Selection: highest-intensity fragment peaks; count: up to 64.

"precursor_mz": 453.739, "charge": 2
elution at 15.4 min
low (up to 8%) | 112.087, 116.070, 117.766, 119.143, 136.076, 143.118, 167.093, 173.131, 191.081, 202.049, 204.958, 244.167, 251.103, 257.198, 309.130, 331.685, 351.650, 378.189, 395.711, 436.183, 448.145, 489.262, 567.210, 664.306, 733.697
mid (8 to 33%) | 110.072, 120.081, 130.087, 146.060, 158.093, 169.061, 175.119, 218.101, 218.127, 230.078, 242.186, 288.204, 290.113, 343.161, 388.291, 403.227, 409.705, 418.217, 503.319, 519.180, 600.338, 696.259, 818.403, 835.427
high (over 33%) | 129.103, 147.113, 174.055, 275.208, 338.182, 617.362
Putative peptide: AW(diox)NDIKK
Conf.: good
Mods: dioxidation on W2
Elemental formula: C40H63N11O13
Matched intensity: 47%
Bonds covered: 6 of 6
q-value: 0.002
Protein's organism: Homo sapiens
Order not fixed by the main ion series: none
Peak labels:
- 147.113: y(1)
- 275.208: y(2)
- 388.291: y(3)
- 503.319: y(4)
- 617.362: y(5)
- 835.427: y(6)
- 418.217: y(6)++
- 290.113: b(2)
- 519.180: b(4)
- 129.103: y(1)-H2O
- 130.087: y(1)-NH3
- 257.198: y(2)-H2O
- 600.338: y(5)-NH3
- 818.403: y(6)-NH3
- 409.705: y(6)-NH3++
- 343.161: internal NDI
- 448.145: internal W(diox)ND

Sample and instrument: The origin of the sample is Homo sapiens. Enzyme used for proteolysis: trypsin. Fragment spectra were generated by HCD and measured on Q Exactive.